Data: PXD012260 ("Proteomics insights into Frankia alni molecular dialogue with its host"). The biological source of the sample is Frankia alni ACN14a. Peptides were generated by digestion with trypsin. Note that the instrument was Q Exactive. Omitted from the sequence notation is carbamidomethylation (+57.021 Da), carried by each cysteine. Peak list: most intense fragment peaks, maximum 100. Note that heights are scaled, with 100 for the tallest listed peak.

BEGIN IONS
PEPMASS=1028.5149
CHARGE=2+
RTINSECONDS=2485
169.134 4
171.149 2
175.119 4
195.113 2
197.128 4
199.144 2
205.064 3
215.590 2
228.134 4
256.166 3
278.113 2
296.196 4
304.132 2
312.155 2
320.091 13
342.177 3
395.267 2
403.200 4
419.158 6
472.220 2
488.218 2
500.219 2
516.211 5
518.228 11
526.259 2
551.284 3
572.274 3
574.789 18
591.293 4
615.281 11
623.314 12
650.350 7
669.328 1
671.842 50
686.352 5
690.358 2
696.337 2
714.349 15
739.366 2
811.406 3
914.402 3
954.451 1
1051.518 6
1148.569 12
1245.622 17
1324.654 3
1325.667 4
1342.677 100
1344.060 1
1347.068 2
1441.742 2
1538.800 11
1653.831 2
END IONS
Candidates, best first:
1) VVGM[Oxidation]DPVPPPPGSASSFAATR | very high, 99%
Mods: oxidation on M4
Chemical formula: C90H142N24O29S
Calculated mass: 2055.0095 Da
Share of listed intensity explained: 89%
Cleavages seen: 11 of 20
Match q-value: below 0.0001
Source protein: Elongation factor G (FRAAL2131, Q0RNV6)
Protein positions: 668-688
Taxon: Frankia alni
What each peak is:
m/z 169.134: PV-28 internal
m/z 171.149: a2
m/z 175.119: y1
m/z 195.113: PP internal
m/z 197.128: PV internal
m/z 199.144: b2
m/z 205.064: GM[Oxidation] internal
m/z 256.166: b3
m/z 304.132: VGM[Oxidation] internal
m/z 312.155: DPV internal
m/z 320.091: GM[Oxidation]D internal
m/z 403.200: b4
m/z 419.158: VGM[Oxidation]D internal
m/z 500.219: b5-18
m/z 518.228: b5
m/z 526.259: y11^2
m/z 551.284: b6-64
m/z 574.789: y12^2
m/z 615.281: b6
m/z 623.314: y13^2
m/z 650.350: b7-64
m/z 671.842: y14^2
m/z 686.352: a7
m/z 696.337: b7-18
m/z 714.349: b7
m/z 739.366: y7
m/z 811.406: b8
m/z 1051.518: y11
m/z 1148.569: y12
m/z 1245.622: y13
m/z 1324.654: y14-18
m/z 1325.667: y14-18 13C
m/z 1342.677: y14
m/z 1441.742: y15
m/z 1538.800: y16
m/z 1653.831: y17